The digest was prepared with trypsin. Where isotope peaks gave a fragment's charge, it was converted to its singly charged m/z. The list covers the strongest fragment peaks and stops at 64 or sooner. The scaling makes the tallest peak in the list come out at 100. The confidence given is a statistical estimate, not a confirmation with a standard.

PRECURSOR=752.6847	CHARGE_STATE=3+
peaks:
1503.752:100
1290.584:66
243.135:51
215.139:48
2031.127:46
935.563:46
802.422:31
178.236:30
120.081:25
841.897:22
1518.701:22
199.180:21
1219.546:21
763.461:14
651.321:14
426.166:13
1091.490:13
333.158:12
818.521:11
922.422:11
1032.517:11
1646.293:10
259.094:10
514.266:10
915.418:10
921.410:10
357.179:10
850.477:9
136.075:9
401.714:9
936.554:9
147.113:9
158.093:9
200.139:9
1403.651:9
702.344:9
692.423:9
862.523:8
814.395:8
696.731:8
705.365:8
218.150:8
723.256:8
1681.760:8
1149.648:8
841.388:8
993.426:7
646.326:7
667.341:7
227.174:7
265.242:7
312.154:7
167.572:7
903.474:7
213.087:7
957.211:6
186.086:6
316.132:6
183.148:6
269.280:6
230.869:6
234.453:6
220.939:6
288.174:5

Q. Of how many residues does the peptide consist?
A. A total of 18 residues.

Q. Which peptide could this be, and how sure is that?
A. LENAFYDIAQNYYHHETK, 99%

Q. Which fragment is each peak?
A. 120.08: imm. F; 136.08: imm. Y; 147.11: y1; 215.14: a2; 243.14: b2; 333.16: int(NAF); 357.18: b3; 426.17: int(FYD); 514.27: y4; 651.32: y5; 702.34: y11++; 814.40: y6; 841.39: y13++; 1091.49: y8; 1219.55: y9; 1290.58: y10; 1403.65: y11; 1518.70: y12; 1681.76: y13

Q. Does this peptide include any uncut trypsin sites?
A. Zero missed sites.